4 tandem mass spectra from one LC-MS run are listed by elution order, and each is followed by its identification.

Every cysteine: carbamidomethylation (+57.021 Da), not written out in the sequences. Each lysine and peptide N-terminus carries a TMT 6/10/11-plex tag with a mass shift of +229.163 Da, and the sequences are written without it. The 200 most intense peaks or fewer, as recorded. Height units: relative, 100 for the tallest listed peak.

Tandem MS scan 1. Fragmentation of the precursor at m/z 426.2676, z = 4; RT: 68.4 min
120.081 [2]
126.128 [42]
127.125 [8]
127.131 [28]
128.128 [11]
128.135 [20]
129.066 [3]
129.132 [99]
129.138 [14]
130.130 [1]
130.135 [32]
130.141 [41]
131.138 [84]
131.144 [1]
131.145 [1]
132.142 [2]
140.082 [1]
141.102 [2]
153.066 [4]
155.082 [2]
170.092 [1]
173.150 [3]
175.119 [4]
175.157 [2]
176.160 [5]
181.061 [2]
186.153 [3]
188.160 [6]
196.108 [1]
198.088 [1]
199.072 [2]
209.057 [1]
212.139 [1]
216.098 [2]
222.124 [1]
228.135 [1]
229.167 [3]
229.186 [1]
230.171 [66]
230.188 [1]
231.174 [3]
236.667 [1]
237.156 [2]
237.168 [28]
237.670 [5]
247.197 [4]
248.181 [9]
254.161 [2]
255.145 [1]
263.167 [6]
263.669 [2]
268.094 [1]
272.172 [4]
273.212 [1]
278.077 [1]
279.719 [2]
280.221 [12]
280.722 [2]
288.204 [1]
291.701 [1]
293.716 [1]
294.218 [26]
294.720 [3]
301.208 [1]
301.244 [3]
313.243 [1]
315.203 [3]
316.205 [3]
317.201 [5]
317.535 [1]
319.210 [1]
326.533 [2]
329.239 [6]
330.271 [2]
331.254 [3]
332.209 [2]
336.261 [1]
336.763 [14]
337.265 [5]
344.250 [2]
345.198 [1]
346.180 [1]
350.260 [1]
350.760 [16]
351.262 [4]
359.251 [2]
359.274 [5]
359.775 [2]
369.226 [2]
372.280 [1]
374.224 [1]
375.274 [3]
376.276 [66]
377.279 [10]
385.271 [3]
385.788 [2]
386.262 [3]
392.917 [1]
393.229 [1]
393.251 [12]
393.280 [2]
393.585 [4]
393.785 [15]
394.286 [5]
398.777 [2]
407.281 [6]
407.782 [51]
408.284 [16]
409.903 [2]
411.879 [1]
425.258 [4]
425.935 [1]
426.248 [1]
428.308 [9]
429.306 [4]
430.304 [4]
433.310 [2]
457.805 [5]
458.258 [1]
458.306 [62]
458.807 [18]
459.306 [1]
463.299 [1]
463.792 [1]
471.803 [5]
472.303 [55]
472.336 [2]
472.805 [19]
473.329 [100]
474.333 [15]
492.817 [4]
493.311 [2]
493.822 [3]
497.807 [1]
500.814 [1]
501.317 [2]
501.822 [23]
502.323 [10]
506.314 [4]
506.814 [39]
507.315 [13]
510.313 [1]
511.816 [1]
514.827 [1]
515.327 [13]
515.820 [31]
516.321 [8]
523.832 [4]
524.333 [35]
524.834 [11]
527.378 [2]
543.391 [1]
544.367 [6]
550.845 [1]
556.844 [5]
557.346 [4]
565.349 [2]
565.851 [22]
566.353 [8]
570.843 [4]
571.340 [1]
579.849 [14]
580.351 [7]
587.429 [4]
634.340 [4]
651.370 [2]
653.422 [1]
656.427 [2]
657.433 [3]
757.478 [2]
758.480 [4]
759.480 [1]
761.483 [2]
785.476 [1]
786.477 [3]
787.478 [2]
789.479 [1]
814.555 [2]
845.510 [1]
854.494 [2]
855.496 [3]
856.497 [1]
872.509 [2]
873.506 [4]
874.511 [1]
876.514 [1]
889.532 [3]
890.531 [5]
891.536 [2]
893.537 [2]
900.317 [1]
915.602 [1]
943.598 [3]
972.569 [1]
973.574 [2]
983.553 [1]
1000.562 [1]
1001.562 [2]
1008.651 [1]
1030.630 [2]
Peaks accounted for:
reporter ion	126.128
reporter ion	127.125
reporter ion	127.131
reporter ion	128.128
reporter ion	128.135
reporter ion	129.132
reporter ion	129.138
reporter ion	130.130
reporter ion	130.135
reporter ion	130.141
reporter ion	131.138
reporter ion	131.144
reporter ion	131.145
reporter ion isotope	132.142
int(SQ-H2O)	198.088
int(SQ)	216.098
int(LN)	228.135
tag ion	230.171
tag ion isotope	231.174
y2(2+)	237.168
y2(2+) isotope	237.670
b1(2+)	294.218
b1(2+) isotope	294.720
b2(2+)	350.760
b2(2+) isotope	351.262
y1-NH3	359.251
y1	376.276
y1 isotope	377.279
b3-H2O(2+)	398.777
b3(2+)	407.782
b3(2+) isotope	408.284
b4-H2O(2+)	463.299
b4-NH3(2+)	463.792
b4(2+)	472.303
b4(2+) isotope	472.805
y2	473.329
y2 isotope	474.333
b5-H2O(2+)	506.814
b5-H2O(2+) isotope	507.315
b5(2+)	515.820
b5(2+) isotope	516.321
y3	544.367
b6-H2O(2+)	570.843
b6-H2O(2+) isotope	571.340
b6(2+)	579.849
b6(2+) isotope	580.351
b1	587.429
b3	814.555
a4	915.602
b4	943.598
b5	1030.630
Leading candidate: KLNESQAPK
Estimated confidence: 99%
Also possible: n/a
Modified residues: only the fixed ones; Precursor mass error: +1.1 ppm; Matched intensity: 63%; Residues whose order the peaks leave open: none

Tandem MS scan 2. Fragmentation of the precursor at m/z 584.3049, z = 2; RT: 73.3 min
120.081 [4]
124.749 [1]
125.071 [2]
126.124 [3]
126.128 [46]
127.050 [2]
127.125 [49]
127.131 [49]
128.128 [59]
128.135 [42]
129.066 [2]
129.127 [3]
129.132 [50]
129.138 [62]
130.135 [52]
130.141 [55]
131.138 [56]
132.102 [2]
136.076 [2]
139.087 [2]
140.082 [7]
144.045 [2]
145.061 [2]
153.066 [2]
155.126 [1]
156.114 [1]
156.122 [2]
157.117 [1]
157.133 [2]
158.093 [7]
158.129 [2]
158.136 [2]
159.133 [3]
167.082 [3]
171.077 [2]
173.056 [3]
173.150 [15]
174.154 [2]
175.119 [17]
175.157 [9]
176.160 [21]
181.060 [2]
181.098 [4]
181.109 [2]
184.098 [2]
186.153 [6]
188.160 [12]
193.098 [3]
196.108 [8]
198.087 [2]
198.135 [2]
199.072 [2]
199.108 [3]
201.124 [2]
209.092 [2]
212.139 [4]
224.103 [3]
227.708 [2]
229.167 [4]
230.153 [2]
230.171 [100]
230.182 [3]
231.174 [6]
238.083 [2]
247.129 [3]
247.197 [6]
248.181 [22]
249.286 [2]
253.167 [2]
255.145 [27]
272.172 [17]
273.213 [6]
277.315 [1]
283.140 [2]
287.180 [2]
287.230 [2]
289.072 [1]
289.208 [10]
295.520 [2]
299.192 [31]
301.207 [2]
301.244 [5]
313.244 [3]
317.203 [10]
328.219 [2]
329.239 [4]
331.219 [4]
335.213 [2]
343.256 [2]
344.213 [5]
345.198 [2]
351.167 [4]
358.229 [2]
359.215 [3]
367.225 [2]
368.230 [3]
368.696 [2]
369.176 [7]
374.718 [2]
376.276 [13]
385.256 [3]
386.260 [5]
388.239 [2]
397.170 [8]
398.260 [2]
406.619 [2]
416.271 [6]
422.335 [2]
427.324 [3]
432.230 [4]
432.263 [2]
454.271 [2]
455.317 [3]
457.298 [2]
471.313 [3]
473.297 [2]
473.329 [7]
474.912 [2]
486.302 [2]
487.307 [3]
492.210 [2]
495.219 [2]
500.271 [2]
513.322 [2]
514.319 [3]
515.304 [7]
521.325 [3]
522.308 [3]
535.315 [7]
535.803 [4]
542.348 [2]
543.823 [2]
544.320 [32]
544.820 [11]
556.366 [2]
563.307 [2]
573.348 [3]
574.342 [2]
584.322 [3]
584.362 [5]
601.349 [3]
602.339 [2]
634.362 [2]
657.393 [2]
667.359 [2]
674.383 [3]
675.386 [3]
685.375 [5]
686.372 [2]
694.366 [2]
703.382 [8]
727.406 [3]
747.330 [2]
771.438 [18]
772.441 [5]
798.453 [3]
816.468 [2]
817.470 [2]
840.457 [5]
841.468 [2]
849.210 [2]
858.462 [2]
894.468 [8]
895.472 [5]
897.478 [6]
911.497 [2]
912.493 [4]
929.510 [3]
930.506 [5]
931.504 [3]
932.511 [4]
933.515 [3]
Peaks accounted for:
reporter ion	126.124
reporter ion	126.128
reporter ion	127.125
reporter ion	127.131
reporter ion	128.128
reporter ion	128.135
reporter ion	129.127
reporter ion	129.132
reporter ion	129.138
reporter ion	130.135
reporter ion	130.141
reporter ion	131.138
y1-NH3	158.093
y1	175.119
tag ion	230.171
tag ion isotope	231.174
y2-NH3	255.145
y2	272.172
y3-NH3	368.230
a1	369.176
y3	385.256
b1	397.170
y4	486.302
parent-H3PO4(2+)	535.315
y6	674.383
y6 isotope	675.386
b5-H3PO4	685.375
b5-H3PO4 isotope	686.372
y7	771.438
y7 isotope	772.441
b6-H3PO4	798.453
Leading candidate: S[Phospho]PTSTLPR
Estimated confidence: 99%
Also possible: n/a
Modified residues: phosphorylation on S1; Precursor mass error: +4.5 ppm; Matched intensity: 58%; Residues whose order the peaks leave open: T3-S4

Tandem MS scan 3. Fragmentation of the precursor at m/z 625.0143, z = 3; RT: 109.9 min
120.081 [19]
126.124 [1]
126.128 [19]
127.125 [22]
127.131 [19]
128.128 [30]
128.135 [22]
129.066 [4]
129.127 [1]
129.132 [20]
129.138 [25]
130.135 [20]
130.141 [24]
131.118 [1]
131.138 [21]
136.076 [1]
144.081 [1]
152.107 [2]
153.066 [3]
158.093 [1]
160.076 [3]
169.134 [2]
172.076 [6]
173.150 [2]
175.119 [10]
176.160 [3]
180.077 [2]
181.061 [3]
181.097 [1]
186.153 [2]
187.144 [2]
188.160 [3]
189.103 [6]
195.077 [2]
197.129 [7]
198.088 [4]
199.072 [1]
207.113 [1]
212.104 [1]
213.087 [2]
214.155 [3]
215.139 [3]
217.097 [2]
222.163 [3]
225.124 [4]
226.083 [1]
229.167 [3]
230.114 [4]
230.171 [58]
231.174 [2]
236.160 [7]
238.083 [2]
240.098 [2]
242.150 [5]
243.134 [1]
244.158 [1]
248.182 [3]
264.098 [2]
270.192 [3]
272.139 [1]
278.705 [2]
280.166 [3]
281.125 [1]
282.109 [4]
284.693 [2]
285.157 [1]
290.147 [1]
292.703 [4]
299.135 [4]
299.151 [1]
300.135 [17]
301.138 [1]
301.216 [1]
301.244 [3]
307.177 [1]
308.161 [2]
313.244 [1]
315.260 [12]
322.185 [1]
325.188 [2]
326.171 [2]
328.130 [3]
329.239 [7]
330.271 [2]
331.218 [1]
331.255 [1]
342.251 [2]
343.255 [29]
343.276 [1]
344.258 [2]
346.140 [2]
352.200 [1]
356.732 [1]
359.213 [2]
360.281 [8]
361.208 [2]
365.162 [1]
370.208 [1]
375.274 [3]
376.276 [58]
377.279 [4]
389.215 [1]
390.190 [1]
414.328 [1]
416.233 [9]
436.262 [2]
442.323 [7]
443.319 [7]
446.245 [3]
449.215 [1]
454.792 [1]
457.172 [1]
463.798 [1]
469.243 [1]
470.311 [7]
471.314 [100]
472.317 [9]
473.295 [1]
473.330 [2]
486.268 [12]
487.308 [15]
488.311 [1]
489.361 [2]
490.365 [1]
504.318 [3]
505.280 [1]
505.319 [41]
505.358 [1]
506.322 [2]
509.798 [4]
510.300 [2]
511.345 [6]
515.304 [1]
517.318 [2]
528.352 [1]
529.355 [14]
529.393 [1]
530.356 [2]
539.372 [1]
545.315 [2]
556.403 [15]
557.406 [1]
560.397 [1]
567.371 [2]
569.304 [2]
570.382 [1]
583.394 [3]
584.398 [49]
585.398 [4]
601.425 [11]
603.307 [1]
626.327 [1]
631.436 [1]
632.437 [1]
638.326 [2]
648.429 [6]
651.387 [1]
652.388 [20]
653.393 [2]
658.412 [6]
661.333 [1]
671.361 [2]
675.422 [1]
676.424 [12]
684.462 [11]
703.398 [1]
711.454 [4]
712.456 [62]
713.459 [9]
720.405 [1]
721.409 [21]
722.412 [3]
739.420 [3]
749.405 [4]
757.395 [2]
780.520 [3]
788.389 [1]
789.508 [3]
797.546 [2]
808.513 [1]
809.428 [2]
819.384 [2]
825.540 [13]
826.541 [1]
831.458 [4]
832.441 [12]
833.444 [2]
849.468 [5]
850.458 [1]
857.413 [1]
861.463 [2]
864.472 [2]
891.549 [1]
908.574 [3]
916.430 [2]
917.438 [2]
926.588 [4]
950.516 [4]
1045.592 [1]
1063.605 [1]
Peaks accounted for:
immonium F	120.081
reporter ion	126.124
reporter ion	126.128
reporter ion	127.125
reporter ion	127.131
reporter ion	128.128
reporter ion	128.135
reporter ion	129.127
reporter ion	129.132
reporter ion	129.138
reporter ion	130.135
reporter ion	130.141
reporter ion	131.138
int(LT-CO)	187.144
int(LT-H2O)	197.129
int(TQ-H2O)	212.104
int(QI-CO)	214.155
int(LT)	215.139
int(TQ)	230.114
tag ion	230.171
tag ion isotope	231.174
int(QI)	242.150
y2-H2O(2+)	244.158
a1	315.260
b1	343.255
b1 isotope	344.258
y4-H3PO4(2+)	361.208
int(QIQ)	370.208
y1	376.276
y1 isotope	377.279
a2	443.319
b2	471.314
b2 isotope	472.317
y2-H2O	487.308
y2-H2O isotope	488.311
y2	505.319
y2 isotope	506.322
a3	556.403
a3 isotope	557.406
b3-NH3	567.371
b3	584.398
b3 isotope	585.398
y3	652.388
y3 isotope	653.393
a4	684.462
b4	712.456
b4 isotope	713.459
y4-H3PO4	721.409
y4-H3PO4 isotope	722.412
a5	797.546
b5-NH3	808.513
y4	819.384
b5	825.540
b5 isotope	826.541
y5-H3PO4	849.468
b6-H2O	908.574
b6	926.588
y6-H3PO4	950.516
y7-H3PO4	1063.605
Leading candidate: IQIQLTQS[Phospho]FEK
Estimated confidence: 98%
Also possible: n/a
Modified residues: phosphorylation on S8; Precursor mass error: +2.5 ppm; Matched intensity: 68%; Residues whose order the peaks leave open: none

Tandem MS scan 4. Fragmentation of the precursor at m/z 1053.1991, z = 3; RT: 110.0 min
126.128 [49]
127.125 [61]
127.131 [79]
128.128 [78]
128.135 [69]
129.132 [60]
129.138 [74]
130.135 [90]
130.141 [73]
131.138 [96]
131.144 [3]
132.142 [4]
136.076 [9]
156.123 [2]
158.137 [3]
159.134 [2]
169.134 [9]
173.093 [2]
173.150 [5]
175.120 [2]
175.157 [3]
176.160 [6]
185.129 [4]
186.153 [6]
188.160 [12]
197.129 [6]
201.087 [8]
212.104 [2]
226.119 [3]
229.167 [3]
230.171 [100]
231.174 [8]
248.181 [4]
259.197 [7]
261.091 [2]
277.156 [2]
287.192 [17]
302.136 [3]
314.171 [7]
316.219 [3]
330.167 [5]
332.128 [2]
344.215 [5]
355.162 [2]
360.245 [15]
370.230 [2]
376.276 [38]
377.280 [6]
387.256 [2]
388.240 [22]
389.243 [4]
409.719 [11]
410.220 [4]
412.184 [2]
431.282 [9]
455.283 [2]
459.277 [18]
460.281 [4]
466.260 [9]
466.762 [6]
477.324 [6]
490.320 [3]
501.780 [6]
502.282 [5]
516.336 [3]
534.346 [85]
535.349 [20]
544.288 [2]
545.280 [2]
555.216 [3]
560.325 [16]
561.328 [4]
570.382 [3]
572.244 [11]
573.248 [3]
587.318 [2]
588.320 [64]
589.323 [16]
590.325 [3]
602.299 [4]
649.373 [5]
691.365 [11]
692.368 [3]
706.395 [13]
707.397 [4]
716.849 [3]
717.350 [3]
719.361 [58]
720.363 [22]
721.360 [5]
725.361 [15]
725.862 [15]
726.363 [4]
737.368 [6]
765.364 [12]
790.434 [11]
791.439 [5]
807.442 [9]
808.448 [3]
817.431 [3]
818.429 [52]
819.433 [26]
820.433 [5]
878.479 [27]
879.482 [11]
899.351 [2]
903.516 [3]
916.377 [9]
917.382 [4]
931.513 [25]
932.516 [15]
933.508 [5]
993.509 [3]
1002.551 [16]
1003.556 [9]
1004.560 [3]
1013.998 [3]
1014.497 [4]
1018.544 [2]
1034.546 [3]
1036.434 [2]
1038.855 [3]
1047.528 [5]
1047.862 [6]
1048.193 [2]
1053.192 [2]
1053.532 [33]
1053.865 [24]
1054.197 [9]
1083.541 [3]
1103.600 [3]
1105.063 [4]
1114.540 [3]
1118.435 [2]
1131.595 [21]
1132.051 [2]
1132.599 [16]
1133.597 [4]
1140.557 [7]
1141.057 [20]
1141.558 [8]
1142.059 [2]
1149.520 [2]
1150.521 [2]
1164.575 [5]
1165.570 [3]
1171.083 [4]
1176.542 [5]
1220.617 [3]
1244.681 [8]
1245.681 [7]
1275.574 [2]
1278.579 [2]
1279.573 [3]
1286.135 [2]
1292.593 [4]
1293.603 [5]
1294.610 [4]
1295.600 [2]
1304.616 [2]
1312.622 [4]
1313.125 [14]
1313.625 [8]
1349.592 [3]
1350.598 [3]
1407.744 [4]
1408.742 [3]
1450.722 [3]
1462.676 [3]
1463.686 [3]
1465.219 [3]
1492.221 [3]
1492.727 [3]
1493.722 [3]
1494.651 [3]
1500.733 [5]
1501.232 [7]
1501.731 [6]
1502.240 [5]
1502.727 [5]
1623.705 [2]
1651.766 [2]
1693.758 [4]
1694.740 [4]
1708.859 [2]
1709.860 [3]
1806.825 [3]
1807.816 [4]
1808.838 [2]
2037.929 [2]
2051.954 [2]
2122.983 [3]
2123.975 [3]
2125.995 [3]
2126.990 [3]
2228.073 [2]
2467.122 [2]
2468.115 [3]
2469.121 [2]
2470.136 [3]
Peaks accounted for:
reporter ion	126.128
reporter ion	127.125
reporter ion	127.131
reporter ion	128.128
reporter ion	128.135
reporter ion	129.132
reporter ion	129.138
reporter ion	130.135
reporter ion	130.141
reporter ion	131.138
reporter ion	131.144
reporter ion isotope	132.142
immonium Y	136.076
int(TA)	173.093
int(LA)	185.129
int(AE)	201.087
tag ion	230.171
tag ion isotope	231.174
a1	259.197
int(EM)	261.091
int(LY)	277.156
b1	287.192
int(TAE)	302.136
int(LAE)	314.171
int(AEM)	332.128
a2	360.245
b2-H2O	370.230
y1	376.276
y1 isotope	377.280
b2	388.240
b2 isotope	389.243
a3	431.282
b3	459.277
b3 isotope	460.281
y2	477.324
y3-H2O	516.336
y3	534.346
y3 isotope	535.349
a4	560.325
a4 isotope	561.328
b4	588.320
b4 isotope	589.323
b4 2nd isotope	590.325
y4	649.373
a5	691.365
a5 isotope	692.368
y5	706.395
y5 isotope	707.397
y12-NH3(2+)	716.849
y12-NH3(2+) isotope	717.350
b5	719.361
b5 isotope	720.363
b5 2nd isotope	721.360
y12(2+)	725.361
y12(2+) isotope	725.862
y12(2+) 2nd isotope	726.363
a6	790.434
a6 isotope	791.439
y6	807.442
y6 isotope	808.448
b6	818.429
b6 isotope	819.433
b6 2nd isotope	820.433
y7	878.479
y7 isotope	879.482
a7	903.516
b7	931.513
b7 isotope	932.516
y8	993.509
b8	1002.551
b8 isotope	1003.556
b8 2nd isotope	1004.560
y17(2+)	1013.998
y17(2+) isotope	1014.497
parent-NH3(3+)	1047.528
parent-NH3(3+) isotope	1047.862
parent-NH3(3+) 2nd isotope	1048.193
parent(3+)	1053.192
a9	1103.600
b9	1131.595
b19-NH3(2+)	1132.051
b9 isotope	1132.599
b9 2nd isotope	1133.597
b19(2+)	1140.557
y10	1164.575
y10 isotope	1165.570
b10	1244.681
b10 isotope	1245.681
y11	1293.603
y11 isotope	1294.610
b23(2+)	1312.622
b11	1407.744
b11 isotope	1408.742
y14	1651.766
b14	1708.859
b14 isotope	1709.860
Leading candidate: GTAEMVLAELYVSDREGNDATGDGTK
Estimated confidence: 99%
Also possible: n/a
Modified residues: only the fixed ones; Precursor mass error: +3.3 ppm; Matched intensity: 78%; Residues whose order the peaks leave open: S13-D14, G17-N18

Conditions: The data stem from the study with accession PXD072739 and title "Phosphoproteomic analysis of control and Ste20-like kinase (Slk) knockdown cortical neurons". The sample under study is from Mus musculus. The study asks which phosphorylation sites in mouse cortical neurons depend on the kinase SLK. Cultured neurons were transduced with control or shRNA against Slk lentivirus (5 replicates each), TMT10plex-labelled, combined, phospho-enriched and fractionated, so each run holds all conditions mixed. Sample conditions: material: cultured cortical neurons; time: 14-15 days in vitro; medium: Basal Medium Eagle with B-27, FBS, glucose, L-glutamine; extract: phosphopeptide enrichment; mixed conditions: control vector (channels 126-128C) and Slk knockdown shRNA (channels 129N-131). Digestion: trypsin. Instrument: Q Exactive, HCD.